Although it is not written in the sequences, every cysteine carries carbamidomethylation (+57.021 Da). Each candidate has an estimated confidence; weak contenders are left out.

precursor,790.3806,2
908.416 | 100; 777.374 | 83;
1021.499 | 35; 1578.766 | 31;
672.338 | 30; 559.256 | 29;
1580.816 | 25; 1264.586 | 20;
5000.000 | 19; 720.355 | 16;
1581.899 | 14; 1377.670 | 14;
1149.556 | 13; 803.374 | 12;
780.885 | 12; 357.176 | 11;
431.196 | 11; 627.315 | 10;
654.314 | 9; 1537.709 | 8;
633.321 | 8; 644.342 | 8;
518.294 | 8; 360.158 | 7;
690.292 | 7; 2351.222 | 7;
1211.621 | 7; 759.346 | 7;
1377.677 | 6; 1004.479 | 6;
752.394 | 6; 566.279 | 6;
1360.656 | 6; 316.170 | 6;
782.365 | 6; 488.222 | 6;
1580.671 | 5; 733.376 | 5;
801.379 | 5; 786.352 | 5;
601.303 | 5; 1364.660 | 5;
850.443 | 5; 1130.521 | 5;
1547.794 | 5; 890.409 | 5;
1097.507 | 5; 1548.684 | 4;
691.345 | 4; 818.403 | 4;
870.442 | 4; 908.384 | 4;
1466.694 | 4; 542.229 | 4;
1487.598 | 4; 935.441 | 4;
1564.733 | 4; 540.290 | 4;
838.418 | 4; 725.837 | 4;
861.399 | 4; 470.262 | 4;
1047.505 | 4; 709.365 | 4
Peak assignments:
y5 518.294
y6 633.321
y7 720.355
y8 777.374
y9 908.416
y10 1021.499
y11 1149.556
y12 1264.586
y13 1377.670
b3 316.170
b4 431.196
b5 559.256
b6 672.338
b7 803.374
y9-H2O 890.409
y10-NH3 1004.479
y11-H2O²⁺ 566.279
b5-NH3 542.229
b7-NH3 786.352
a6 644.342
internal LDQ 357.176
internal MLD 360.158
internal LDQL 470.262
Sequence: AMLDQLMGSDNGVTK
Reliability: confident, 99%
Also possible: none
Modified residues: none | Formula: C64H110N18O24S2 | Monoisotopic mass: 1578.7382 Da | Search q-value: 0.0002 | Stretches of unproven order: A1-M2, N11-K15

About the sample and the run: The sample comes from Adineta vaga. Conditions of this sample: material: whole animal soluble protein extract. Proteolytic enzyme: trypsin. Which instrument? timsTOF Pro.